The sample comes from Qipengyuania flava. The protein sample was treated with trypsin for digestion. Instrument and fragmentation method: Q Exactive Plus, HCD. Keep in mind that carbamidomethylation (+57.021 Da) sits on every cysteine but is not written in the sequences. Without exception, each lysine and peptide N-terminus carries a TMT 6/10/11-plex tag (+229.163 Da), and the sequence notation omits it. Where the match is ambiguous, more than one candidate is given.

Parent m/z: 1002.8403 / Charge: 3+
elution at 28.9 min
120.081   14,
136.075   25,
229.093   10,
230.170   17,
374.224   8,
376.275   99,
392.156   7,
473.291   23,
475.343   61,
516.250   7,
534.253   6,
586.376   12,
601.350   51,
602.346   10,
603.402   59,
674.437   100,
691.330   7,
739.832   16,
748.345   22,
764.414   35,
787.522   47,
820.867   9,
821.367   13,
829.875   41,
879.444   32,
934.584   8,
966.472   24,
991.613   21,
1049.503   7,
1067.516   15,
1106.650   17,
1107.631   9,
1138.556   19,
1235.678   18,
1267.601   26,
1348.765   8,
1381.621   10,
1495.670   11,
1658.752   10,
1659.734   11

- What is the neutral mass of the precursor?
  3005.499 Da; that is (m/z − 1.00728) times 3.

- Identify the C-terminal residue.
  Lysine [K].

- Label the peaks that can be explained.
  y4 (674.437), y1 (376.275), y2 (475.343), y3 (603.402), b4 (601.350), y5 (787.522), b5 (764.414), b6 (879.444), b10 (1267.601), imm. Y (136.075), b7 (966.472), b3 (473.291), y7 (991.613), b9 (1138.556), y9 (1235.678), intact tag (230.170), b8 (1067.516), imm. F (120.081), y3-17 (586.376), b13 (1658.752), internal NN (229.093), y10 (1348.765), b2 (374.224), y6 (934.584), b8-18 (1049.503), internal NNY (392.156)

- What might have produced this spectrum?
  GSVQYN[Deamidated]STAENNYLEDGFLAQVK (0.99)

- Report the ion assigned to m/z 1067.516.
  The peak at m/z 1067.516 comes from b8, that is, the first 8 residues (GSVQYNST), charge 1+.